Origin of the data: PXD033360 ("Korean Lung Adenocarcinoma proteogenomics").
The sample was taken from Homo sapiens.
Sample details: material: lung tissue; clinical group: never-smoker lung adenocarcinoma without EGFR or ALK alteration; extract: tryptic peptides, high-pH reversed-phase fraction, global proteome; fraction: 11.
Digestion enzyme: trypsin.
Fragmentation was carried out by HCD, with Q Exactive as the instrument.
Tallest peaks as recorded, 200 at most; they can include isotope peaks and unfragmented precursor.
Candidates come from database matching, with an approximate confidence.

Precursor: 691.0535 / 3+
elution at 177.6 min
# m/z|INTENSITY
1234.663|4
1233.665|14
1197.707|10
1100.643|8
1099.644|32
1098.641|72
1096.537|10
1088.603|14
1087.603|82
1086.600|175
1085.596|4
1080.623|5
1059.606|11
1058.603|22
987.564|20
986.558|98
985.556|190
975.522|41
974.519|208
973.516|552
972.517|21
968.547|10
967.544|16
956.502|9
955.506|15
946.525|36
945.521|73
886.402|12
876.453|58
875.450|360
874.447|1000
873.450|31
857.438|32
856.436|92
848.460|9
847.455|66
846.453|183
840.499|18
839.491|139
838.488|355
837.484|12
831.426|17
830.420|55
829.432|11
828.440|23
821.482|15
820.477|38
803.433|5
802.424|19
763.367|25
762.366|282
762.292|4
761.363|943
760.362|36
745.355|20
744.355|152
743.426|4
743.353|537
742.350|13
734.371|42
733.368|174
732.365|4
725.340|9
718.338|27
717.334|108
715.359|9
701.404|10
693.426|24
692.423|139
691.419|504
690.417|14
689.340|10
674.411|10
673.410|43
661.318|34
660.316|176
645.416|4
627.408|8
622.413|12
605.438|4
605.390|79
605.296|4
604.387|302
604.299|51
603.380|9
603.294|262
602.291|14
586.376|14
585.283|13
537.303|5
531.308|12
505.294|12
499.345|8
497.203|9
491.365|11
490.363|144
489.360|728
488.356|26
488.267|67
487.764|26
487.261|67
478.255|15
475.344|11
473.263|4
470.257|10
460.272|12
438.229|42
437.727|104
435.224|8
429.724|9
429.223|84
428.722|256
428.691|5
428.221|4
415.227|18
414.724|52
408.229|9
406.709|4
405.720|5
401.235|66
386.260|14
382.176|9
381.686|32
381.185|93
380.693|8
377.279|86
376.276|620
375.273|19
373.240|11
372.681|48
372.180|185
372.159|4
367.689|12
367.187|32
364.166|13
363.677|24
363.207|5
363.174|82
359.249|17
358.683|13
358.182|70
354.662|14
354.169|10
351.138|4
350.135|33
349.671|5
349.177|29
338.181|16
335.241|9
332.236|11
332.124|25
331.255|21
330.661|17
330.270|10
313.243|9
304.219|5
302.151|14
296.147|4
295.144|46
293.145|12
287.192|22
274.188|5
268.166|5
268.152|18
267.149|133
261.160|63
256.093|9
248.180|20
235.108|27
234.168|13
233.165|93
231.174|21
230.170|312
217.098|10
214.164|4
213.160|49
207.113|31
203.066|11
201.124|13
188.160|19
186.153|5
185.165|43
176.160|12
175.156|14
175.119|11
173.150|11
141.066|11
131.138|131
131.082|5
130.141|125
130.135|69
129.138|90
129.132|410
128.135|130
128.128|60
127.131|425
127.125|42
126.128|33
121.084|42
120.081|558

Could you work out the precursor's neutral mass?
By the relation M = (m/z − 1.00728) × 3, M is 2070.139 Da.

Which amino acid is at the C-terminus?
Lysine, written K.

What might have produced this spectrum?
[+229.1629]-GNSDGTLVLFFSDLK[+229.1629] 99%

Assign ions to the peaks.
120.08 [F immonium], 121.08 [F immonium 13C], 126.13 [reporter], 127.13 [reporter], 127.13 [reporter], 128.13 [reporter], 128.14 [reporter], 129.13 [reporter], 129.14 [reporter], 130.14 [reporter], 130.14 [reporter], 131.14 [reporter], 185.17 [LV-CO internal], 203.07 [SD internal], 207.11 [FS-CO internal], 213.16 [LV internal], 214.16 [LV internal 13C], 217.10 [FS-H2O internal], 230.17 [intact tag], 231.17 [intact tag 13C], 233.17 [LF-CO internal], 234.17 [LF-CO internal 13C], 235.11 [FS internal], 261.16 [LF internal], 267.15 [FF-CO internal], 268.15 [FF-CO internal 13C], 287.19 [b1], 295.14 [FF internal], 296.15 [FF internal 13C], 332.12 [FSD-H2O internal], 350.14 [FSD internal], 351.14 [FSD internal 13C], 359.25 [y1-NH3], 364.17 [FFS-H2O internal], 373.24 [a2], 376.28 [y1], 377.28 [y1 13C], 382.18 [FFS internal], 401.24 [b2], 408.23 [LFF internal], 460.27 [a3], 470.26 [b3-H2O], 489.36 [y2], 490.36 [y2 13C], 491.37 [y2 13C2], 497.20 [FFSD internal], 585.28 [b4-H2O], 586.38 [y3-H2O], 603.29 [b4], 604.30 [b4 13C], 604.39 [y3], 605.39 [y3 13C], 660.32 [b5], 661.32 [b5 13C], 673.41 [y4-H2O], 674.41 [y4-H2O 13C], 733.37 [a6], 734.37 [a6 13C], 743.35 [b6-H2O], 744.36 [b6-H2O 13C], 745.36 [b6-H2O 13C2], 761.36 [b6], 762.37 [b6 13C], 763.37 [b6 13C2], 820.48 [y5-H2O], 821.48 [y5-H2O 13C], 838.49 [y5], 839.49 [y5 13C], 840.50 [y5 13C2], 846.45 [a7], 847.46 [a7 13C], 848.46 [a7 13C2], 856.44 [b7-H2O], 857.44 [b7-H2O 13C], 874.45 [b7], 875.45 [b7 13C], 876.45 [b7 13C2], 945.52 [a8], 946.53 [a8 13C], 955.51 [b8-H2O], 956.50 [b8-H2O 13C], 967.54 [y6-H2O], 968.55 [y6-H2O 13C], 973.52 [b8], 974.52 [b8 13C], 975.52 [b8 13C2], 985.56 [y6], 986.56 [y6 13C], 987.56 [y6 13C2], 1058.60 [a9], 1059.61 [a9 13C], 1080.62 [y7-H2O], 1086.60 [b9], 1087.60 [b9 13C], 1088.60 [b9 13C2], 1098.64 [y7], 1099.64 [y7 13C], 1100.64 [y7 13C2], 1197.71 [y8], 1233.67 [b10], 1234.66 [b10 13C]

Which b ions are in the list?
b1, b2, b4, b5, b6, b7, b8, b9 and b10.

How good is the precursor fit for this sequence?
That is an error of -0.8 ppm, since the calculated m/z is 691.0540.

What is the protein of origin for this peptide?
2'-5'-oligoadenylate synthase 2 (OAS2, P29728), residues 71 to 85.